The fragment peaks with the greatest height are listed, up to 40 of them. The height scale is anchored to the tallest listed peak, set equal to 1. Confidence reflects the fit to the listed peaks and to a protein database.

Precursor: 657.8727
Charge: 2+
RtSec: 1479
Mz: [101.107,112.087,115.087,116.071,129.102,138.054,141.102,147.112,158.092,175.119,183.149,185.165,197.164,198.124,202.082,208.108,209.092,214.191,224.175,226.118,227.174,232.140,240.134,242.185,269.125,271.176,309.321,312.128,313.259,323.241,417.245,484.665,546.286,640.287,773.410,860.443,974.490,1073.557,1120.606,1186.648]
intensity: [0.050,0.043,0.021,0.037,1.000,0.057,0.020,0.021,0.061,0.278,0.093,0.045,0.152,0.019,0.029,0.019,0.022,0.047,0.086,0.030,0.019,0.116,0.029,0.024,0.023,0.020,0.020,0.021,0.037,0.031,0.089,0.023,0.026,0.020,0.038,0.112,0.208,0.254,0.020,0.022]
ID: KIVNSNIEIER
ID confidence: near certain, 99%
Runners-up: none in contention
Mods: none
Chemical formula: C56H99N17O19
Calculated monoisotopic mass: 1313.7303 Da
Explained intensity: 44%
Protein: Threonine--tRNA ligase (thrS, A0A0B6AR13)
Taxon: Priestia megaterium
Order taken from the database: N6-I7, I9-E10
Labelled peaks:
ion	m/z
a1	101.107
imm. R-NH3	112.087
y1-NH3	158.092
y1	175.119
internal NS	202.082
a2	214.191
b2-H2O	224.175
b2	242.185
a3	313.259
b3-H2O	323.241
y3	417.245
y4	546.286
y6	773.410
y7	860.443
y8	974.490
y9	1073.557
y10	1186.648

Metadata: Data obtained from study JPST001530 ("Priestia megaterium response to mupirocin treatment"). The sample derives from Priestia megaterium NBRC 15308 = ATCC 14581. Sample details: strain: NBRC 15308 (ATCC 14581). Protease used: trypsin. Spectrometer: Q Exactive.